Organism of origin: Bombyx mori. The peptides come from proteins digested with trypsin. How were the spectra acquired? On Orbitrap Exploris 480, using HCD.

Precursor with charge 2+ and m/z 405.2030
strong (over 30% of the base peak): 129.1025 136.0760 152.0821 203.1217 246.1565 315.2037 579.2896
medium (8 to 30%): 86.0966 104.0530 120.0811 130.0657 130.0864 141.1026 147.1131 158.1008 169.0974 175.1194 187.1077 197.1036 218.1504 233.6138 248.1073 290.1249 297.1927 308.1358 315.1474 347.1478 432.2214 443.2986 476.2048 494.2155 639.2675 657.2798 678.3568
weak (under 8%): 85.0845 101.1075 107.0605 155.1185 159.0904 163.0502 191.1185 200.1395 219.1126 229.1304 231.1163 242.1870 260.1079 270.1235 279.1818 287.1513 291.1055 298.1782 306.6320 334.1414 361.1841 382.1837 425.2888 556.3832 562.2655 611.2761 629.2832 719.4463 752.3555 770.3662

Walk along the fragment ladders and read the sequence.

With a charge of 2+, the precursor at m/z 405.2030 amounts to 808.391 Da as a neutral molecule.

y ladder (C-terminus first), start = water + proton (19.018):
y1 175.1194: +156.1016 = R
y2 246.1565: +71.0371 = A
y3 361.1841: +115.0276 = D
y4 432.2214: +71.0373 = A
y5 579.2896: +147.0682 = F
y6 678.3568: +99.0672 = V
From the last y ion to the intact peptide (MH+): 131.04 = M

The assignment is MVFADAR, and calculation gives its mass as 808.390 Da.

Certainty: almost certain
Interpreted peaks: 175.12 -> y1, 246.16 -> y2, 361.18 -> y3, 432.22 -> y4, 579.29 -> y5, 678.36 -> y6, 231.12 -> b2, 229.13 -> y2-17, 562.27 -> y5-17, 203.12 -> a2, 334.14 -> int. FAD, 104.05 -> immonium M, 120.08 -> immonium F